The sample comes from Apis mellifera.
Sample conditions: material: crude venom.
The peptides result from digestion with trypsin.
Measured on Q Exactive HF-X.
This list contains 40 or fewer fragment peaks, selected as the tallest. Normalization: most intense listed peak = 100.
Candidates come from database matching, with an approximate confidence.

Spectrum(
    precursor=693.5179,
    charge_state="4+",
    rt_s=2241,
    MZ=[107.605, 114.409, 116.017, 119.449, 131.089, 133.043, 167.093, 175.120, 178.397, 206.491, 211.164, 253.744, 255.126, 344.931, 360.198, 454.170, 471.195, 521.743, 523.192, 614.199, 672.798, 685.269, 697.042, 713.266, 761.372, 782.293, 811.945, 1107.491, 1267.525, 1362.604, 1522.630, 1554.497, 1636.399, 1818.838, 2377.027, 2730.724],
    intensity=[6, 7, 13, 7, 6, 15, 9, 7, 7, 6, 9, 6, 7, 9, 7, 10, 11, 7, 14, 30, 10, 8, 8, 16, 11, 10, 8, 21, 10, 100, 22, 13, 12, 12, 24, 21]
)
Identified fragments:
y1 +R: 175.120
y3 +AN: 360.198
y6 +HTY: 761.372
y8 +WC(cam): 1107.491
y11 +PGT: 1362.604
y12 +C(cam): 1522.630
b4: 454.170
b5 +C(cam): 614.199
b6 +V: 713.266
y11-H2O^2: 672.798
b7-H2O: 782.293
a1: 167.093
a6: 685.269
Imm-C(cam): 133.043
Sequences that fit:
#1 (cam)-HGDSC(cam)VSSSDC(cam)C(cam)PGTWC(cam)HTYANR, probability 25%
#2 H(cam)GDSC(cam)VSSSDC(cam)C(cam)PGTWC(cam)HTYANR, probability 10%
#3 HGD(cam)SC(cam)VSSSDC(cam)C(cam)PGTWC(cam)HTYANR, probability 5%
#4 something else, probability 60%
Neutral mass: 2770.042 Da